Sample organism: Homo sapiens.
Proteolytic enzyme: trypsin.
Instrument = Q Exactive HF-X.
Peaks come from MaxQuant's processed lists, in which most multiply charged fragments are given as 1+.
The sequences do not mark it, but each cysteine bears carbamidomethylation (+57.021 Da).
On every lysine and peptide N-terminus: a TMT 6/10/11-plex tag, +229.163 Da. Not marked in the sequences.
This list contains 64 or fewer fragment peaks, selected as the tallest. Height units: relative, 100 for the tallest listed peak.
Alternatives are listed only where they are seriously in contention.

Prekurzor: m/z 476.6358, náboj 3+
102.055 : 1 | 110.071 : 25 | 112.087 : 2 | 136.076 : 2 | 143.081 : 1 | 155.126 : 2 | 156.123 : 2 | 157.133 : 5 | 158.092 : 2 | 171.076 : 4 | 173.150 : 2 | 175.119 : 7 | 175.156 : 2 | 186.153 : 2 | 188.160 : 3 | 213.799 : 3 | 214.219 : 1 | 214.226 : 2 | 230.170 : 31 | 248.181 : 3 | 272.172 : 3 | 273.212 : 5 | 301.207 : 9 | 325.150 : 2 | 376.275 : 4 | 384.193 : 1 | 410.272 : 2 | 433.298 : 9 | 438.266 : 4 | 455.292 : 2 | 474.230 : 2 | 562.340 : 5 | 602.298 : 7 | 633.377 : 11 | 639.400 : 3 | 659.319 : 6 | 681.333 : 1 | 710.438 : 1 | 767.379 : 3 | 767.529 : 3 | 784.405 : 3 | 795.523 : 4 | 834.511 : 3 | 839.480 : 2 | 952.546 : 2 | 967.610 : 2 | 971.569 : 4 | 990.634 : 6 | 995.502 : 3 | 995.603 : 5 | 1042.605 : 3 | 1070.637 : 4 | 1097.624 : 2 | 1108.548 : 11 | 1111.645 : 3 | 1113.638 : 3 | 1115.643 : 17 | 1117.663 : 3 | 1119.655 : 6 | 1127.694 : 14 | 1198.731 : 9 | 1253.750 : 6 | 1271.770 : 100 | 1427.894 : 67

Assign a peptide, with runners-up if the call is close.
AHKAEGK
Certainty: 0.99

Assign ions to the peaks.
precursor+ at 1427.89 | cleaved tag at 230.17 | imm. H at 110.07 | y6+ at 1127.69 | y4+ at 633.38 | y2+ at 433.30 | b1+ at 301.21 | y5+ at 990.63 | b5+ at 995.60 | a1+ at 273.21 | y3+ at 562.34 | y1+ at 376.28 | b2+ at 438.27 | b3+ at 795.52 | a3+ at 767.53 | a5+ at 967.61 | a2+ at 410.27 | imm. E at 102.06

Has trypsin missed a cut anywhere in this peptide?
The number of missed sites is 1: after K3.

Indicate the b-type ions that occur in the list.
b1, b2, b3 and b5.

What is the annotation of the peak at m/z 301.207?
It is b1+ at m/z 301.207: the first residue (A), charge 1+.

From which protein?
Peroxiredoxin-5, mitochondrial (PRDX5, P30044), residues 140 to 146.